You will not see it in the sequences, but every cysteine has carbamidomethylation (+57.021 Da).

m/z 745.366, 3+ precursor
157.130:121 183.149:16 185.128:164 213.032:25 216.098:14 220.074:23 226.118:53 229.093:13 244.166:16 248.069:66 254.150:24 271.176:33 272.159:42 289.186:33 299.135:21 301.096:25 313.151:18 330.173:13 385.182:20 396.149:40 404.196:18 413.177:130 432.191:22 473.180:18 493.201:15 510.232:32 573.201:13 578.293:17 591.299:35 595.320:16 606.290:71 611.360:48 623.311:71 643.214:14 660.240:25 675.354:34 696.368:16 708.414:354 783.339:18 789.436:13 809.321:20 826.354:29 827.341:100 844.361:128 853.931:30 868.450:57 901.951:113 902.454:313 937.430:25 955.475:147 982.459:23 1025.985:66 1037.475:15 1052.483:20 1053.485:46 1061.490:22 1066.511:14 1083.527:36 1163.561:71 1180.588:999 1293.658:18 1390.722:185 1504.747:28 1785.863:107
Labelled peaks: 244.17: y2, 611.36: y5, 708.41: y6, 868.45: y7, 955.48: y8, 1083.53: y9, 1180.59: y10, 1293.66: y11, 1390.72: y12, 901.95: y16^2, 185.13: b2, 272.16: b3, 432.19: b4, 844.36: b8, 1066.51: y9-NH3, 1163.56: y10-NH3, 1785.86: y16-NH3, 1052.48: y19-NH3^2, 254.15: b3-H2O, 826.35: b8-H2O, 827.34: b8-NH3, 1037.48: b10-NH3, 404.20: a4, 216.10: int(QS), 220.07: int(SC-CO), 226.12: int(PQ), 229.09: int(NN), 248.07: int(SC), 299.14: int(PSN), 313.15: int(PQS), 413.18: int(PSNN), 473.18: int(PQSC), 510.23: int(PSNNP), 623.31: int(PSNNPL)
Best candidate: LASCPSNNPLPQSCPPNRPK
Match confidence: 0.99
Elemental formula: C93H152N30O30S2
Theoretical neutral mass: 2233.0732 Da
Intensity explained: 73%
Backbone bonds with an ion: 12 of 19
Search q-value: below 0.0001
Organism: Sordaria macrospora
Measured neutral mass: 2233.076 Da

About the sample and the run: The biological source of the sample is Sordaria macrospora. The sample: strain: R19027 (wild type); genotype: wild type; genome: PRJNA391581; material: mycelium; time: 7 days; medium: BMM liquid medium; method: trypsin digestion, pH 8. Digested with trypsin.